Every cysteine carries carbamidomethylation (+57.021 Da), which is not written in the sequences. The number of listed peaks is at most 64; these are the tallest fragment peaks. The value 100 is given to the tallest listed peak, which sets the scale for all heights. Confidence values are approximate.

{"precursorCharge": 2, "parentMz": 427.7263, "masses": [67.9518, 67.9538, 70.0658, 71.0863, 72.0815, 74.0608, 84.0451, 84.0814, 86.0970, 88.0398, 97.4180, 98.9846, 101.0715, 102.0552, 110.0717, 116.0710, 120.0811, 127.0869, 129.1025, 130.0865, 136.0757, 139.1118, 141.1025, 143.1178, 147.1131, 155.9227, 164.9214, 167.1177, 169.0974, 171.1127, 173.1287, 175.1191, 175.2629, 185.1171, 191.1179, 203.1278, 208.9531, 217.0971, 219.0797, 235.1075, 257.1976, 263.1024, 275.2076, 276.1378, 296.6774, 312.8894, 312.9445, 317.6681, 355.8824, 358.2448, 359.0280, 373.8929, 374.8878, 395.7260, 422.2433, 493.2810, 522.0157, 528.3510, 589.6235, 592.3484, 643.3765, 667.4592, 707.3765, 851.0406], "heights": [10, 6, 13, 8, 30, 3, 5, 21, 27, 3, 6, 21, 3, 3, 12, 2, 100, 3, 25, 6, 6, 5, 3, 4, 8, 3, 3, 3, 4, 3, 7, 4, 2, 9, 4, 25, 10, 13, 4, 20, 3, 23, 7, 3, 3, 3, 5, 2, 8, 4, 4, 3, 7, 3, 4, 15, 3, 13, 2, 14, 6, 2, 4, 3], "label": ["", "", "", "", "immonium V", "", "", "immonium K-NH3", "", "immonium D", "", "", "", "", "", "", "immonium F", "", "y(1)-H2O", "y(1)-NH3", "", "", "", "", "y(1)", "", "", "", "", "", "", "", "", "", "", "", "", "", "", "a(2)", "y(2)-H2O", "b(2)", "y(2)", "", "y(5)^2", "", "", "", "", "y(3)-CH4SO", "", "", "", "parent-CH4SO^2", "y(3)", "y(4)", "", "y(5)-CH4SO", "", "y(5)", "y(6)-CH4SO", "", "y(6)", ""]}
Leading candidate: FDVAM[Oxidation]KK
How sure: confident
Modified residues: oxidation on M5
Formula: C38H63N9O11S
Calculated mass: 853.4368 Da
Neutral mass: 853.438 Da
Order not fixed by the main ion series: none

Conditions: The protein sample was treated with trypsin for digestion. Instrument of acquisition: Q Exactive. Fragments with a clear isotope pattern were recalculated as singly charged ions.